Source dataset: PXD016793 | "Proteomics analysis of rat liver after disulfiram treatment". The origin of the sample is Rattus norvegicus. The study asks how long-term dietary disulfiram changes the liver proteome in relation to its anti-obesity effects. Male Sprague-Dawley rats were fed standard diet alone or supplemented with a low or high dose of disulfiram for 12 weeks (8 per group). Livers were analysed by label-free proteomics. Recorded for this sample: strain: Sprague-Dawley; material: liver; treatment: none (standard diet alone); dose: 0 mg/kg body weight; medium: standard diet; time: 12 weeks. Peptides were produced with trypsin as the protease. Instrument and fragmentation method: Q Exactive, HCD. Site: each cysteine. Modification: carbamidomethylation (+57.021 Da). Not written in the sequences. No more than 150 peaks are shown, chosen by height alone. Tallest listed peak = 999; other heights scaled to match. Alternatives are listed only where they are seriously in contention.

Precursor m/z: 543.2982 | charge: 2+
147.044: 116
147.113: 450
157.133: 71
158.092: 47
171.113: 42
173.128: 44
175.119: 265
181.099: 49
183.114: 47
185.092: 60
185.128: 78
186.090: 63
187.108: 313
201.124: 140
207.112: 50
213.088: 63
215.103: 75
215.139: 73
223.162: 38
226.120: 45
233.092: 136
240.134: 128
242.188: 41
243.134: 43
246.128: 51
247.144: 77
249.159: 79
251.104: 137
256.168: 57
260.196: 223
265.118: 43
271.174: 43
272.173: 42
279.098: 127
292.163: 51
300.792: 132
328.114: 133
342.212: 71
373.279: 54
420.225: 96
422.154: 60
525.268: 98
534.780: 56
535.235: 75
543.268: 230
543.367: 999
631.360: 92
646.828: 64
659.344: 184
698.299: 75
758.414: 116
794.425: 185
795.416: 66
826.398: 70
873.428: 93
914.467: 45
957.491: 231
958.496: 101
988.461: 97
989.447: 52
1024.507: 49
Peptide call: KYYEELLK
Confidence: firm, 99%
Chemical formula: C52H80N10O15 | Calculated mass: 1084.5805 Da | Explained intensity: 24% | Protein: Fam91a1 protein (Fam91a1, B2RYP3) | Residues: 62-69 | Taxon: Rattus norvegicus | Neutral mass: 1084.582 Da | Order not fixed by the main ion series: none
Peaks accounted for: 147.113 = y1, 260.196 = y2, 373.279 = y3, 631.360 = y5, 794.425 = y6, 957.491 = y7, 292.163 = b2, 826.398 = b6, 534.780 = parent-NH3^2+, 422.154 = internal YEE, 535.235 = internal YEEL, 958.496 = y7 isotope